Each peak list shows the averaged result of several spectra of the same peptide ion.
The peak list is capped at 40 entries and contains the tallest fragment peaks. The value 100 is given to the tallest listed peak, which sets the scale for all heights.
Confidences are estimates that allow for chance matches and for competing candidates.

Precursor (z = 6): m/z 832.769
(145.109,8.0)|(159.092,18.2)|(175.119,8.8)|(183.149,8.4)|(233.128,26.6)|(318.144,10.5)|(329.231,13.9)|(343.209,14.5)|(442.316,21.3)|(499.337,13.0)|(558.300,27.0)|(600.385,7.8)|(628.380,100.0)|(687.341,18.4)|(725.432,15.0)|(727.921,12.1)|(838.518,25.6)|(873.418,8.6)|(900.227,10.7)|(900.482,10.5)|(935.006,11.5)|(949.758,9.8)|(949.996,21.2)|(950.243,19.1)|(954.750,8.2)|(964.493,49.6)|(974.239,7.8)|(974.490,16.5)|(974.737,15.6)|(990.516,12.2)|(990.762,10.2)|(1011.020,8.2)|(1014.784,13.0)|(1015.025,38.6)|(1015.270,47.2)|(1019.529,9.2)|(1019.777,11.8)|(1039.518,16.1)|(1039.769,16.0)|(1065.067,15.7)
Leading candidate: [iTRAQ4plex]-LALGEPLPYGAAPIGIPRPPPPRPGMHS[Phospho]PPPRPAPSPGTWESQPAR
ID confidence: moderate, 65%
Other possibilities: [iTRAQ4plex]-LALGEPLPYGAAPIGIPRPPPPRPGMHSPPPRPAPS[Phospho]PGTWESQPAR (very weak, 15%); [iTRAQ4plex]-LALGEPLPY[Phospho]GAAPIGIPRPPPPRPGMHSPPPRPAPSPGTWESQPAR (very weak, 5%)
Protein match: Nuclear factor of activated T-cells, cytoplasmic 4 (Nfatc4, Q8K120) | Organism: Mus musculus
Identified fragments for the leading candidate: 628.380 [b5]; 964.493 [y18(2+)]; 558.300 [y5]; 838.518 [b7]; 442.316 [b3]; 687.341 [y6]; 159.092 [immonium W]; 725.432 [b6]; 343.209 [y3]; 329.231 [b2]; 499.337 [b4]; 318.144 [internal-PYG]; 175.119 [y1]; 873.418 [y7]; 145.109 [cleaved tag]; 600.385 [a5]

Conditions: Derived from Mus musculus. MS2 fragmentation method: HCD.